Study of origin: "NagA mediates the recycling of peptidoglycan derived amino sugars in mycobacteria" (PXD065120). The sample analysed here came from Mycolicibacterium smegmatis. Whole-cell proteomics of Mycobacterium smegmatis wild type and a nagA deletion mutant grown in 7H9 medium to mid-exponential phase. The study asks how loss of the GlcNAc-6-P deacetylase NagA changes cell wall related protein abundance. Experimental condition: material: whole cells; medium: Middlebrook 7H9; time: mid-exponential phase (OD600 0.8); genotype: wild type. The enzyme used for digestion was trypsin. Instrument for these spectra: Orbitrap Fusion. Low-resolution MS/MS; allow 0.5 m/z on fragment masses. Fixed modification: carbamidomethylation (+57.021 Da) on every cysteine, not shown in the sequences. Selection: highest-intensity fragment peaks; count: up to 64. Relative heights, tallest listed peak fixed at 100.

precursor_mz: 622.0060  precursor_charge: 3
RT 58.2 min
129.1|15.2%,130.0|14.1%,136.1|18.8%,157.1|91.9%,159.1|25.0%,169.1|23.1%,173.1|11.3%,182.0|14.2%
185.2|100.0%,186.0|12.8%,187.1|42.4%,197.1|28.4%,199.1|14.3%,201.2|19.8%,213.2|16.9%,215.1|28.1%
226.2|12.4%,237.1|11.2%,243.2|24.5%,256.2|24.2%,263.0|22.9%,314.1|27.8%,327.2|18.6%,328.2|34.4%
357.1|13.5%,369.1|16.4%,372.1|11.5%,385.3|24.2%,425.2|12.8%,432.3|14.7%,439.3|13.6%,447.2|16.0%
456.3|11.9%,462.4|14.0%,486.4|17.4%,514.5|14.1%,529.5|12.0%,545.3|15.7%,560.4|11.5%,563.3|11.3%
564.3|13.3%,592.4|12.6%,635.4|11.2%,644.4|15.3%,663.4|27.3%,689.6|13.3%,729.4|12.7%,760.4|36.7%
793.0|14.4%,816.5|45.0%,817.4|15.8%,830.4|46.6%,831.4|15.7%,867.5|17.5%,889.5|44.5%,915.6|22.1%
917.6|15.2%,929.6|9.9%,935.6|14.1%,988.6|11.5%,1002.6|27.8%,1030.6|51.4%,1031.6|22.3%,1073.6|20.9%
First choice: RPGPALAGQSVGEVLDAAR
Probability: 99%
Modified residues: none; Elemental formula: C79H134N26O26; Precursor error: -0.0 ppm; Cleavages seen: 8 of 18; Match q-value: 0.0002; Neutral mass: 1862.996 Da; Residues the ladder does not order: R1-L6, G8-S10, G12-E13, A17-R19
What each peak is:
129.1|15.2% = a1,130.0|14.1% = n/a,136.1|18.8% = n/a,157.1|91.9% = y1-H2O,159.1|25.0% = y3++,169.1|23.1% = n/a,173.1|11.3% = n/a,182.0|14.2% = n/a
185.2|100.0% = n/a,186.0|12.8% = n/a,187.1|42.4% = n/a,197.1|28.4% = n/a,199.1|14.3% = n/a,201.2|19.8% = n/a,213.2|16.9% = n/a,215.1|28.1% = n/a
226.2|12.4% = a2,237.1|11.2% = b2-NH3,243.2|24.5% = n/a,256.2|24.2% = n/a,263.0|22.9% = n/a,314.1|27.8% = n/a,327.2|18.6% = n/a,328.2|34.4% = n/a
357.1|13.5% = n/a,369.1|16.4% = n/a,372.1|11.5% = n/a,385.3|24.2% = n/a,425.2|12.8% = n/a,432.3|14.7% = y4,439.3|13.6% = n/a,447.2|16.0% = n/a
456.3|11.9% = n/a,462.4|14.0% = n/a,486.4|17.4% = n/a,514.5|14.1% = n/a,529.5|12.0% = n/a,545.3|15.7% = y5,560.4|11.5% = n/a,563.3|11.3% = n/a
564.3|13.3% = n/a,592.4|12.6% = b6,635.4|11.2% = n/a,644.4|15.3% = y6,663.4|27.3% = b7,689.6|13.3% = n/a,729.4|12.7% = n/a,760.4|36.7% = n/a
793.0|14.4% = n/a,816.5|45.0% = n/a,817.4|15.8% = n/a,830.4|46.6% = y8,831.4|15.7% = y8 isotope,867.5|17.5% = n/a,889.5|44.5% = n/a,915.6|22.1% = n/a
917.6|15.2% = n/a,929.6|9.9% = y9,935.6|14.1% = b10,988.6|11.5% = n/a,1002.6|27.8% = n/a,1030.6|51.4% = n/a,1031.6|22.3% = n/a,1073.6|20.9% = n/a